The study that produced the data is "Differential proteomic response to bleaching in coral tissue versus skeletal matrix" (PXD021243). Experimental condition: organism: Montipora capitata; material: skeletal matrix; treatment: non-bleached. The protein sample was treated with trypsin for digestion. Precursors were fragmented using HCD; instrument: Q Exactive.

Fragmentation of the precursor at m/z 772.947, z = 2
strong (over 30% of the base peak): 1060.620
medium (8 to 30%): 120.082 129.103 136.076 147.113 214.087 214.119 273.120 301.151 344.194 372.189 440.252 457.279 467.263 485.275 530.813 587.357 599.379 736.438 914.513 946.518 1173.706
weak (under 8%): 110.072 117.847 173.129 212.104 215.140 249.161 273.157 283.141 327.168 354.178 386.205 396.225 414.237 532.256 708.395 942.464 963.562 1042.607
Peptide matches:
  ASGGVLPNIHPELLK (99%)
PTMs: none
Formula: C70H117N19O20
Theoretical neutral mass: 1543.8722 Da
Matched intensity: 73%
Backbone bonds with an ion: 7 of 14
Order taken from the database: A1-G4, N8-I9, P11-L14
Peak assignments: 110.072 = imm H; 129.103 = y1-H2O+; 147.113 = y1+; 212.104 = PN internal; 214.119 = GGV internal; 273.120 = b4+; 301.151 = SGGV internal; 344.194 = a5+; 354.178 = b5-H2O+; 372.189 = b5+; 457.279 = a6+; 467.263 = b6-H2O+; 485.275 = b6+; 530.813 = y9++; 587.357 = y10++; 599.379 = y5+; 736.438 = y6+; 946.518 = b10+; 963.562 = y8+; 1042.607 = y9-H2O+; 1060.620 = y9+; 1173.706 = y10+